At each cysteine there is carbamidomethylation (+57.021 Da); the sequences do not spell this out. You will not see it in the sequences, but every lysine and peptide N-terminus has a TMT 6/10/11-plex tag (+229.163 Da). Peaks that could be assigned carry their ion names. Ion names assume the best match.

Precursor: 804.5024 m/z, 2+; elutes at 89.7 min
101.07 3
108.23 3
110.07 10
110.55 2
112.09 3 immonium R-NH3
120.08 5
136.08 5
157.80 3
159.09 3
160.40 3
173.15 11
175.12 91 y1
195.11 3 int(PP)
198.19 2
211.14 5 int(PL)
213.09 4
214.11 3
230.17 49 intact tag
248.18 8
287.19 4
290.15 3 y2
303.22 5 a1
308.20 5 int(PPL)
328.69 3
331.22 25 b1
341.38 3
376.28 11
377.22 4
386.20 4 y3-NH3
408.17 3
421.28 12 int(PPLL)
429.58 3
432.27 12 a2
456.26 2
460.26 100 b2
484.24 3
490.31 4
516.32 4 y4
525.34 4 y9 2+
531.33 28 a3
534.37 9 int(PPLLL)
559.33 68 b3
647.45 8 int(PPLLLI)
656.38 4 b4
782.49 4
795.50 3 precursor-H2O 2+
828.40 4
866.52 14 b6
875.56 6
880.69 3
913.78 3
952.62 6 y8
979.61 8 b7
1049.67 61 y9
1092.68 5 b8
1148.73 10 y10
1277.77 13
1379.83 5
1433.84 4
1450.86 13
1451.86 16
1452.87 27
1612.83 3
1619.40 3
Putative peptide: TEVPPLLLILDR (prob. 0.99)
Mods: only the fixed ones
Monoisotopic mass: 1606.9861 Da
Explained intensity: 72%
Backbone bonds with an ion: 9 of 11
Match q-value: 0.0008
Taxon: Oreochromis niloticus
Neutral mass: 1606.990 Da

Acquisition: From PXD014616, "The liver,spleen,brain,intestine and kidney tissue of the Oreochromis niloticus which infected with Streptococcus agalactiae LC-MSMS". Taxon: Oreochromis niloticus niloticus. Sample details: fraction: 5. The peptides come from proteins digested with trypsin. Instrument used: Q Exactive. Fragmentation used: HCD.